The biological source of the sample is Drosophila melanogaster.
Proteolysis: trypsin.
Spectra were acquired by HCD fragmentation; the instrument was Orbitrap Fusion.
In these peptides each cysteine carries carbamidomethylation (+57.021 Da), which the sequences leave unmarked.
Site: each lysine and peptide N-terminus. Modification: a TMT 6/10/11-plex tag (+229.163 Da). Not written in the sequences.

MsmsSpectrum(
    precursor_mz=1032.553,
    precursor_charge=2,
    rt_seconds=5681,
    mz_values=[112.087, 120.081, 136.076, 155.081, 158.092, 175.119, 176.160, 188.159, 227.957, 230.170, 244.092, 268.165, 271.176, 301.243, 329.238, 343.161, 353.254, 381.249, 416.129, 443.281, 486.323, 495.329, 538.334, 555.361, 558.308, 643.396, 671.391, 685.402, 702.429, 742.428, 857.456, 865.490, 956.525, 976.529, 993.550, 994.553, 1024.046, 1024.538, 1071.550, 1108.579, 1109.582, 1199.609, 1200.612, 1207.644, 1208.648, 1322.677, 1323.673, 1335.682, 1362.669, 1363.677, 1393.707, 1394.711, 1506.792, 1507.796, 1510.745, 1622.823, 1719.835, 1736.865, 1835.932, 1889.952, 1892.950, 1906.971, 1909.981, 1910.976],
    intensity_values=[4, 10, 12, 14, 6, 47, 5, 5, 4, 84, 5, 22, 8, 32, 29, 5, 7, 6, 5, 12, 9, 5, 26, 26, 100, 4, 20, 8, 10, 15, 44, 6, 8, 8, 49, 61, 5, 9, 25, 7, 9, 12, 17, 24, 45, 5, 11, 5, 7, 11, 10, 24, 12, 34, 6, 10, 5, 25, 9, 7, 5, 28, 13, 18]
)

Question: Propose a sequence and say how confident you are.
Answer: VNDIADVDQYFPGLLR
Confidence: almost certain

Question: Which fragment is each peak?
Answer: {"y1 +R": 175.12, "y5": 555.36, "y6 +F": 702.43, "y7 +Y": 865.49, "y8 +Q": 993.55, "y9 +D": 1108.58, "y10 +V": 1207.64, "y11 +D": 1322.68, "y12 +A": 1393.71, "y13 +I": 1506.79, "b1 +V": 329.24, "b2 +N": 443.28, "b3 +D": 558.31, "b4 +I": 671.39, "b5 +A": 742.43, "b6 +D": 857.46, "b7 +V": 956.53, "b8 +D": 1071.55, "b9 +Q": 1199.61, "b10 +Y": 1362.67, "y1-NH3": 158.09, "y2-NH3": 271.18, "y5-NH3": 538.33, "y6-NH3": 685.40, "y8-NH3": 976.53, "a1": 301.24, "a4": 643.40, "precursor-NH3++": 1024.05, "internal-PG": 155.08, "internal-DQ": 244.09, "internal-PGL": 268.17, "internal-NDI": 343.16, "internal-PGLL": 381.25, "Imm-R-NH3": 112.09, "Imm-F": 120.08, "Imm-Y": 136.08, "cleaved tag": 230.17, "y8 13C": 994.55, "y9 13C": 1109.58, "b10 13C": 1363.68}

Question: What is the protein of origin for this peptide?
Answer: Inorganic pyrophosphatase (Nurf-38, O77460), residues 219 to 234 (other genes whose proteins hold it: 2).